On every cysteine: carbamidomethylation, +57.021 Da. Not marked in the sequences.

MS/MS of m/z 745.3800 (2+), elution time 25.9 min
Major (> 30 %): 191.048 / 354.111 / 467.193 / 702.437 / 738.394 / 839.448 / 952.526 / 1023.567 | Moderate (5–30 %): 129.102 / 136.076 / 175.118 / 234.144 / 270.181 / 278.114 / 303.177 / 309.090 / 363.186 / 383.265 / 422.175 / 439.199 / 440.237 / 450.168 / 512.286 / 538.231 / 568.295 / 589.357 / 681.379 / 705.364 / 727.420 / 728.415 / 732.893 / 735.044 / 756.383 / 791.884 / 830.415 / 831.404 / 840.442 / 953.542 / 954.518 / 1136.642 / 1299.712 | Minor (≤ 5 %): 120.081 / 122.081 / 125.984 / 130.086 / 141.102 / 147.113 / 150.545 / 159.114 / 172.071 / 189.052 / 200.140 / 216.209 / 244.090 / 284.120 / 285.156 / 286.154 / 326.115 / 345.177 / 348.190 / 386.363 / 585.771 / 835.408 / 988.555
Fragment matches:
y1: 175.118
y3: 303.177
y4: 440.237
y5: 568.295
y6: 681.379
y7: 738.394
y8: 839.448
y9: 952.526
y10: 1023.567
y10(2+): 512.286
y11: 1136.642
y12: 1299.712
b1: 191.048
b2: 354.111
b3: 467.193
b4: 538.231
y3-NH3: 286.154
a2: 326.115
a3: 439.199
YIA internal: 348.190
immonium Y: 136.076
Candidate sequences: {"(carb)-M(ox)YIALTGLQHAGR": 0.99}
Monoisotopic mass: 1488.7507 Da
Backbone bonds with an ion: 11 of 12
Protein match: Complex I assembly factor ACAD9, mitochondrial (ACAD9, Q9H845)
Protein's organism: Homo sapiens

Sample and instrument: The analysed material came from Homo sapiens. Protein cleavage by trypsin. Peptide fragmentation: HCD.